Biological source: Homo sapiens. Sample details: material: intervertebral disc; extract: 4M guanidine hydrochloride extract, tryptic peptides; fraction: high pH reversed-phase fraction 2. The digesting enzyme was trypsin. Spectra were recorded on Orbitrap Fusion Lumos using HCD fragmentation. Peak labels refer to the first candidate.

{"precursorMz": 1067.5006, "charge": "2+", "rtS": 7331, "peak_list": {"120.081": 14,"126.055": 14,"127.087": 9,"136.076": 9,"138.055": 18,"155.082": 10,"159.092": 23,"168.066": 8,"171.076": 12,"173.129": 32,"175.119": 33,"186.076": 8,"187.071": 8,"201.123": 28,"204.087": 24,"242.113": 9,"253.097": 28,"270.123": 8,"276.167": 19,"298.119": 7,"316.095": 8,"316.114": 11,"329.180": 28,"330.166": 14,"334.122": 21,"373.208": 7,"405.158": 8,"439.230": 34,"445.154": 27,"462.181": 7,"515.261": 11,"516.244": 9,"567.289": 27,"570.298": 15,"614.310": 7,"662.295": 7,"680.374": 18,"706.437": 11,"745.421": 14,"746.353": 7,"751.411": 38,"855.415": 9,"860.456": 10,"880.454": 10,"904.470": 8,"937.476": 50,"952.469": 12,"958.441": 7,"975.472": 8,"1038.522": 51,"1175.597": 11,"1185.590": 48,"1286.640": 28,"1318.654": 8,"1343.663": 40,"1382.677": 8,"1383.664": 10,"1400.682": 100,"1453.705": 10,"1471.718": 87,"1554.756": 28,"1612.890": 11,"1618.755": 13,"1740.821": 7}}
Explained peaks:
y1 +R: 175.12
y2 +T: 276.17
y3 +Y: 439.23
y4 +Q: 567.29
y5 +L: 680.37
y6 +A: 751.41
y7 +E: 880.45
y8 +G: 937.48
y9 +T: 1038.52
y10 +F: 1185.59
y11 +T: 1286.64
y12 +G: 1343.66
y13 +G: 1400.68
y14 +A: 1471.72
y15 +M[+15.9949]: 1618.76
b2 +SL: 201.12
b3 +Q: 329.18
b4 +W: 515.26
b5 +M[+15.9949]: 662.30
y13-18: 1382.68
y13-17: 1383.66
y14-18: 1453.71
y15-64: 1554.76
y17-17^2: 958.44
a2: 173.13
int GE: 187.07
int WM[+15.9949]: 334.12
int WM[+15.9949]A: 405.16
int QWM[+15.9949]: 462.18
imm. F: 120.08
imm. Y: 136.08
imm. W: 159.09
Peptide: SLQWM[+15.9949]AGGTFTGEALQYTR with an M+1 precursor
Posterior probability: 45%
Runners-up: SLQ[+0.9840]WM[+15.9949]AGGTFTGEALQYTR (confidence 45%)
Either deamidation, or the instrument picked a heavier isotope.
Protein: Collagen alpha-1(VI) chain (COL6A1, P12109) | Residues: 693-711 | Organism: Homo sapiens | Precursor neutral mass: 2132.987 Da (M+1 peak)